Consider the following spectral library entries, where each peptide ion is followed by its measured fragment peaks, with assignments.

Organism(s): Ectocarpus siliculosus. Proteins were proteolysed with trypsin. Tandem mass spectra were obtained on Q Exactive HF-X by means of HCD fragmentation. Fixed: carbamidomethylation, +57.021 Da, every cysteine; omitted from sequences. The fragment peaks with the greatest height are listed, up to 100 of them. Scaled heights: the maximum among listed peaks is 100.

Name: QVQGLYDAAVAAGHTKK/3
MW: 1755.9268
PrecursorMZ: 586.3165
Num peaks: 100
129.066 8 int. AG
129.102 28 y1-H2O
130.087 13 y1-NH3
136.076 71 imm. Y
143.118 14 int. GL-CO
147.113 21 y1
155.118 8
159.077 6 int. DA-CO
171.113 14 int. GL
173.092 6
175.119 23
182.129 13
183.113 76
184.170 9
185.166 7
186.087 9 int. QG
187.071 6 int. DA
187.108 7
200.139 65 a2
201.087 9
210.123 11 b2-H2O
211.108 21 b2-NH3
214.992 14
228.134 22 b2
244.166 6
249.160 24
258.109 8 int. DAA
265.118 10
275.208 7 y2
277.155 36 y5-NH3++
279.097 24 int. YD
284.185 11
285.190 12
293.113 25
299.172 15 int. QGL
310.141 14
338.183 7 b3-H2O
339.166 34 b3-NH3
350.134 17 int. YDA
356.193 6 b3
356.710 14 y7++
376.255 11 y3
386.273 5
396.187 33 b4-NH3
406.248 12 y8++
421.170 8 int. YDAA
429.211 7
438.211 12
440.217 9
441.762 7 y9++
449.204 7 int. GLYD
477.283 15 y10++
485.772 6
486.278 8
504.600 8
508.290 14 b5-H2O
509.284 8
513.319 8 y4
526.299 6 b5
534.794 18 y11++
553.811 8
554.321 8
560.237 7
566.310 8
570.337 29 y5
577.282 5
578.293 6
580.313 15 parent-H2O+++
597.332 6
616.325 37 y12++
631.274 10
641.376 44 y6
665.371 5
672.867 6 y13++
694.400 10 y7-H2O
701.379 31 y14++
707.333 5
709.418 8
710.417 11
712.410 100 y7
719.342 5
740.358 5
756.403 14 y15-H2O++
756.897 29 y15-NH3++
765.393 10
765.917 9
766.384 6
786.375 22 b7-H2O
804.388 8 b7
806.409 6
811.481 47 y8
823.502 8
857.413 24 b8-H2O
875.416 5
882.517 33 y9
928.452 33 b9-H2O
953.564 19 y10
958.443 7
1068.578 21 y11
1231.646 9 y12
ID confidence: 0.99

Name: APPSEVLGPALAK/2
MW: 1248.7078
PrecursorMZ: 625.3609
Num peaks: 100
87.056 5
87.100 6
101.071 13
102.055 11 imm. E
105.066 32
110.072 25
115.087 5
120.081 33
123.117 21
129.066 5
129.102 54 y1-H2O
130.087 17 y1-NH3
136.076 87
141.102 100 a2
143.118 7
147.113 32 y1
155.081 9
157.097 6
157.133 12
159.077 6
159.092 14
166.063 6
169.097 66 b2
171.077 5
171.113 7
173.092 7
173.129 5
175.119 29
181.061 16
183.113 6
183.149 6
185.092 11
185.129 12
191.118 22
193.098 6
199.071 13
199.181 28
201.123 10 y2-NH3
202.107 27
204.135 6
215.139 7
215.732 6
216.098 91
216.122 9
218.150 14 y2
219.113 44
223.155 5
226.119 10 int. GPA
227.176 8
229.118 8
232.140 11
234.123 5
243.134 5
245.150 5
247.108 5
251.103 7
251.150 17
260.198 12
266.149 5 b3
284.186 9
284.684 11
307.139 7
325.723 6
345.226 6
379.161 13
391.743 5
392.738 14
425.776 6
432.247 9
451.255 13
451.763 6
458.312 7
460.711 44
485.286 10
499.315 11
510.250 12
526.329 9
541.316 10 y11++
556.345 21 y6
567.377 6
581.291 5 b6
589.843 69 y12++
630.360 6
669.431 14 y7
717.276 5
744.345 5
745.381 12
768.493 10 y8
784.469 53
804.448 6
823.363 11
871.503 28
901.499 11
915.492 12
920.414 32
958.493 5
984.575 8 y10
1022.479 6
1034.562 41
1081.625 62 y11
ID confidence: 0.99

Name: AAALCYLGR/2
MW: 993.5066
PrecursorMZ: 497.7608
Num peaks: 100
70.066 53
72.082 49
74.061 23
84.045 17
84.082 16
85.040 7
86.097 100 imm. L/I
101.072 18
102.056 19
110.072 11
115.087 47 a2
116.017 9
120.081 43
123.117 10
129.066 48
129.103 36
130.067 9
130.087 12
132.081 31
133.044 15 imm. C(cam)
136.076 17 imm. Y
140.071 9
141.103 9
143.082 83 b2
143.118 10
147.113 30
157.134 20
159.092 16
168.066 7
169.098 37
169.134 26
170.061 7
171.113 8
173.129 7
175.119 26 y1
183.113 9
185.092 8
185.129 9
187.087 27
197.129 20
201.124 11
202.107 9
203.103 46
213.087 7
214.119 56 b3
216.124 7
218.150 8
219.151 7
228.135 14
231.097 24
232.141 27 y2
233.126 8
240.135 10
246.182 10
258.145 10
260.140 76
268.166 15
276.156 14
284.684 7
286.140 7
288.135 28
299.210 6
315.203 52
326.172 11
333.676 7
334.662 8 y5++
339.205 10
345.225 10 y3
365.221 11
369.189 15
374.251 46
375.262 7
425.252 7
426.235 15
436.258 8
438.211 11
472.278 45
487.755 7
507.292 9
508.290 29 y4
516.256 9
533.285 6
536.283 9
543.315 16
558.287 9
578.329 7
595.311 8
614.350 19
618.322 10
619.323 16
666.347 11
668.319 60 y5
676.290 8
685.390 17
705.359 22
706.361 47
756.432 7
766.389 14
781.403 23 y6
852.439 18 y7
ID confidence: 0.99

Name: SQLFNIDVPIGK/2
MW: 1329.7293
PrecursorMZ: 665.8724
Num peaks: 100
101.072 3 imm. Q
102.056 3
105.067 21
110.072 4
112.051 1
120.081 21 imm. F
123.117 4
129.066 2
129.103 10 y1-H2O
130.087 3 y1-NH3
136.076 8
143.094 2
143.118 5 int. IG-CO
147.113 6 y1
157.134 2
158.093 1
159.092 2
164.035 2
169.134 2 int. VP-CO
171.114 5 int. IG
173.130 2
175.120 7
181.061 13
183.113 2
183.150 7 int. PI-CO
184.134 1
185.129 1
185.165 2
186.124 4 y2-H2O
187.108 2 y2-NH3
187.145 1
188.103 3 a2
197.129 2 int. VP
198.088 3 b2-H2O
199.072 9 b2-NH3
199.107 1
199.181 6
200.140 2 int. NI-CO
201.123 4 int. ID-CO
202.108 6
204.135 22 y2
211.145 5 int. PI
212.103 2
213.160 1
214.156 1 int. QL-CO
215.140 2
216.098 100 b2
227.176 7
228.136 4 int. NI
229.118 3 int. ID
233.165 7 int. LF-CO
242.151 2 int. QL
261.160 5 int. LF
262.118 4 int. FN
268.165 3 int. PIG
272.160 2
284.161 3
285.187 1
286.178 2
294.145 1
297.156 1
302.279 2
311.172 3 b3-H2O
312.150 4
317.220 3 y3
327.203 1
329.183 26 b3
343.162 4 int. NID
375.202 4 int. LFN
396.262 5 y4-H2O
414.272 79 y4
442.231 3 int. NIDV
446.273 1
476.250 2 b4
485.287 2
490.232 3 int. FNID
513.341 12 y5
545.276 2
572.278 2 b5-H2O
573.268 4 b5-NH3
588.312 2
589.298 4
603.311 2
612.254 2
616.781 2
628.368 15 y6
629.381 2
631.355 2
685.363 2 b6-H2O
686.357 2 b6-NH3
702.393 4
741.454 8 y7
801.468 3
802.457 2
855.494 14 y8
933.542 1
983.442 1
1002.565 14 y9
1103.646 2
1115.650 10 y10
ID confidence: 0.99